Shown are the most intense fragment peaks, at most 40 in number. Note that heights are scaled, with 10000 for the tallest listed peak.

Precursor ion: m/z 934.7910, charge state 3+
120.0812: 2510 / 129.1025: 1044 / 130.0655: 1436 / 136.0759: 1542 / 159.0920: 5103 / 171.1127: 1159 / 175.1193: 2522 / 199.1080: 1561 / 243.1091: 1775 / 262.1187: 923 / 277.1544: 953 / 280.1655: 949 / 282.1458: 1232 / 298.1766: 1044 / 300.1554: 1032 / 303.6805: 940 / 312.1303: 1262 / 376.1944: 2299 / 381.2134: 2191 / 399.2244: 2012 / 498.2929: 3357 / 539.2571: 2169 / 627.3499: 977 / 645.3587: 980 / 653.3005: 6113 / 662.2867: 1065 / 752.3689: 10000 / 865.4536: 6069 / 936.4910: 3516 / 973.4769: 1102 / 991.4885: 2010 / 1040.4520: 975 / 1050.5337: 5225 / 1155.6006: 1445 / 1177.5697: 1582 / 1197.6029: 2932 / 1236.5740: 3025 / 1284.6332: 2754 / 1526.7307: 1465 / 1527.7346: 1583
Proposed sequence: TPTVVFW(+31.99)QWVNQSFNAIVNYSNR (confidence 0.85); alternatively something else (confidence 0.15)
PTMs: dioxidation on W7
Chemical formula: C129H184N34O37
Calculated monoisotopic mass: 2801.3562 Da
Backbone bonds with an ion: 18 of 22
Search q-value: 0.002
Protein's organism: Homo sapiens
Precursor neutral mass: 2801.351 Da
Peak annotations:
120.0812: 2510 <Imm-F> / 129.1025: 1044 <none> / 130.0655: 1436 <none> / 136.0759: 1542 <Imm-Y> / 159.0920: 5103 <Imm-W> / 171.1127: 1159 <a2+> / 175.1193: 2522 <y1+> / 199.1080: 1561 <b2+> / 243.1091: 1775 <internal NQ> / 262.1187: 923 <internal FN> / 277.1544: 953 <none> / 280.1655: 949 <internal PTV-H2O> / 282.1458: 1232 <b3-H2O+> / 298.1766: 1044 <internal PTV> / 300.1554: 1032 <b3+> / 303.6805: 940 <none> / 312.1303: 1262 <none> / 376.1944: 2299 <y3+> / 381.2134: 2191 <b4-H2O+> / 399.2244: 2012 <b4+> / 498.2929: 3357 <b5+> / 539.2571: 2169 <y4+> / 627.3499: 977 <b6-H2O+> / 645.3587: 980 <b6+> / 653.3005: 6113 <y5+> / 662.2867: 1065 <none> / 752.3689: 10000 <y6+> / 865.4536: 6069 <y7+> / 936.4910: 3516 <y8+> / 973.4769: 1102 <b8-H2O+> / 991.4885: 2010 <b8+> / 1040.4520: 975 <none> / 1050.5337: 5225 <y9+> / 1155.6006: 1445 <none> / 1177.5697: 1582 <b9+> / 1197.6029: 2932 <y10+> / 1236.5740: 3025 <none> / 1284.6332: 2754 <y11+> / 1526.7307: 1465 <y13+> / 1527.7346: 1583 <y13+ isotope>

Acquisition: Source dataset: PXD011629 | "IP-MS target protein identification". Experimental condition: material: SDS-PAGE gel band of immunoprecipitate; treatment: immunoprecipitation with monoclonal antibody; extract: antibody pull-down, in-gel digest. Protein cleavage by trypsin. Fragmentation technique: HCD.